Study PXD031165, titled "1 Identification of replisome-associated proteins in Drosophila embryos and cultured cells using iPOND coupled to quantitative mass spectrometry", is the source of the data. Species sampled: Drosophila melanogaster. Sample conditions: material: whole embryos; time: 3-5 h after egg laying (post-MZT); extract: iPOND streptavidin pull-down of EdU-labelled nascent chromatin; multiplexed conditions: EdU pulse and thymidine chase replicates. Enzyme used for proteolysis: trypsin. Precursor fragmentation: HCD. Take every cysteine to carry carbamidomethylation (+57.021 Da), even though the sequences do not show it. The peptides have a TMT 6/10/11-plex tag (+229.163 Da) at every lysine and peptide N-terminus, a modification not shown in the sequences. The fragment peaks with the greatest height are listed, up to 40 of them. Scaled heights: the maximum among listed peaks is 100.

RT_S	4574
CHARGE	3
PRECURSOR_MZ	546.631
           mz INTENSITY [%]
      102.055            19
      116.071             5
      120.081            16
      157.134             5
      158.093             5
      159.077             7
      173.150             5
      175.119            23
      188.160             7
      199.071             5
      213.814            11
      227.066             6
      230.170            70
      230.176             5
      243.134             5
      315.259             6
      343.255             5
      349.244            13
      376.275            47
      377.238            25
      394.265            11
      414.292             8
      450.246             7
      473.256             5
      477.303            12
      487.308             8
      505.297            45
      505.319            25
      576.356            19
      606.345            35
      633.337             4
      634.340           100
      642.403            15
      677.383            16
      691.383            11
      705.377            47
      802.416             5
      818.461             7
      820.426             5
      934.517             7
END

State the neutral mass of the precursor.
M = (m/z − 1.00728) × 3 = 1636.871 Da.

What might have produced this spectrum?
FQEALEDAEK, confident, 99%

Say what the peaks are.
y1	376.275
y2	505.319
y3	576.356
y4	691.383
y5	820.426
b1	377.238
b2	505.297
b3	634.340
b4	705.377
b5	818.461
y2-H2O	487.308
y5-H2O	802.416
a1	349.244
a2	477.303
a3	606.345
a4	677.383
internal LE	243.134
Imm-E	102.055
Imm-F	120.081
intact tag	230.170